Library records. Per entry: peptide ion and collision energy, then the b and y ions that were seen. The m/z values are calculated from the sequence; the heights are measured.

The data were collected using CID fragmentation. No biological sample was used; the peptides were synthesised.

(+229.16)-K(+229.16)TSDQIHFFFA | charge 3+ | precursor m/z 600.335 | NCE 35
237.123 9 y2+
344.742 6 b2++
384.192 3 y3+
445.771 14 b4++
509.800 20 b5++
512.748 97 y8++
531.260 3 y4+
556.264 26 y9++
566.342 60 b6++
587.428 9 b1+
634.872 100 b7++
668.319 6 y5+
708.406 49 b8++
781.940 40 b9++
909.462 9 y7+

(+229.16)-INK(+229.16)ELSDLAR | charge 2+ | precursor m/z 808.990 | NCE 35
246.156 2 y2+
343.254 6 b1+
359.240 49 y3+
457.297 5 b2+
474.267 6 y4+
528.845 3 b5++
561.299 7 y5+
572.361 4 b6++
580.845 7 y8++
629.874 36 b7++
637.867 10 y9++
674.383 26 y6+
686.416 17 b8++
721.935 33 b9++
803.426 2 y7+
814.555 3 b3+
943.598 28 b4+
1056.682 8 b5+
1143.714 6 b6+
1160.684 7 y8+
1258.741 100 b7+
1274.727 14 y9+
1371.825 7 b8+
1442.862 22 b9+

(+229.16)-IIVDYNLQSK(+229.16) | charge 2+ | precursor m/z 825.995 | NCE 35
343.254 35 b1+
376.276 13 y1+
456.338 37 b2+
463.308 20 y2+
555.407 22 b3+
591.366 18 y3+
598.330 1 y8++
670.434 100 b4+
704.450 14 y4+
818.493 13 y5+
833.497 6 b5+
947.540 14 b6+
981.557 95 y6+
1060.624 15 b7+
1096.584 42 y7+
1188.683 15 b8+
1195.652 41 y8+
1275.715 7 b9+
1308.736 47 y9+

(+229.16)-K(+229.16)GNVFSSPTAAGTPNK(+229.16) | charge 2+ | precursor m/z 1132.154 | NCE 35
376.276 12 y1+
490.319 4 y2+
586.827 5 y10++
587.428 100 b1+
644.450 6 b2+
688.419 14 y4+
724.419 4 b10++
745.441 24 y5+
758.492 18 b3+
759.938 2 b11++
788.448 5 b12++
816.478 23 y6+
838.944 9 y15++
857.561 27 b4+
887.515 16 y7+
944.520 7 b15++
988.562 4 y8+
1004.629 30 b5+
1085.615 50 y9+
1091.661 28 b6+
1172.647 14 y10+
1178.693 35 b7+
1259.679 17 y11+
1376.794 11 b9+
1406.748 13 y12+
1447.831 23 b10+
1505.816 5 y13+
1518.868 32 b11+
1575.890 11 b12+
1619.859 3 y14+
1676.937 61 b13+
1888.033 7 b15+

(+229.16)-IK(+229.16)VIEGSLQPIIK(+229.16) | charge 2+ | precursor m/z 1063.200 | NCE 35
343.254 3 b1+
376.276 34 y1+
489.360 28 y2+
514.339 1 y7++
542.850 2 y8++
549.868 3 b6++
593.384 10 b7++
602.444 6 y3+
649.926 11 b8++
699.497 100 y4+
700.512 54 b2+
713.955 52 b9++
762.482 11 b10++
799.581 29 b3+
819.024 25 b11++
827.555 10 y5+
875.566 7 b12++
892.076 30 y12++
912.665 24 b4+
940.639 14 y6+
1027.671 11 y7+
1041.707 59 b5+
1084.693 31 y8+
1098.729 9 b6+
1185.761 16 b7+
1213.735 14 y9+
1298.845 25 b8+
1326.819 18 y10+
1425.888 16 y11+
1426.903 98 b9+
1523.956 2 b10+
1637.040 17 b11+
1750.124 21 b12+
1783.146 6 y12+

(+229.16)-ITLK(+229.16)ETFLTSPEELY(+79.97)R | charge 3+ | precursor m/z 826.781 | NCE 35
266.120 1 y3++
330.641 10 y4++
343.254 27 b1+
418.149 12 y2+
443.689 16 y6++
444.302 12 b2+
457.826 16 b4++
487.205 9 y7++
522.347 40 b5++
531.233 23 y3+
537.729 9 y8++
557.386 14 b3+
572.871 39 b6++
594.271 8 y9++
646.405 56 b7++
660.275 26 y4+
702.947 52 b8++
718.329 24 y11++
753.471 55 b9++
782.850 53 y12++
789.318 53 y5+
796.987 100 b10++
845.513 11 b11++
886.371 63 y6+
910.034 36 b12++
914.644 13 b4+
961.479 15 y13++
973.403 37 y7+
974.556 39 b13++
1018.021 17 y14++
1031.098 24 b14++
1043.687 11 b5+
1068.545 40 y15++
1074.450 39 y8+
1144.734 12 b6+
1152.613 33 b15++
1187.534 18 y9+
1291.803 9 b7+
1334.603 10 y10+
1404.887 6 b8+
1435.651 11 y11+
1505.934 2 b9+
1564.693 3 y12+
1592.966 3 b10+

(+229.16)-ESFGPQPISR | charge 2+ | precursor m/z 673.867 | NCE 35
262.151 3 y2+
359.213 31 b1+
375.235 1 y3+
446.245 21 b2+
472.288 27 y4+
593.313 28 b3+
600.346 2 y5+
650.335 45 b4+
697.399 20 y6+
747.387 4 b5+
754.421 41 y7+
875.446 100 b6+
901.489 27 y8+
972.499 2 b7+
988.521 62 y9+
1085.583 17 b8+
1172.615 16 b9+

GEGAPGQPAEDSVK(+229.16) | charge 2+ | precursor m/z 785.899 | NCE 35
376.276 6 y1+
469.204 3 b6+
551.801 1 y8++
562.376 8 y3+
580.311 8 y9++
597.263 11 b7+
628.838 100 y10++
664.356 4 y11++
677.403 5 y4+
692.867 7 y12++
694.315 2 b8+
765.353 2 b9+
806.446 3 y5+
877.483 2 y6+
894.395 2 b10+
974.536 48 y7+
1009.422 2 b11+
1102.594 1 y8+
1159.616 2 y9+
1195.523 2 b13+
1256.668 6 y10+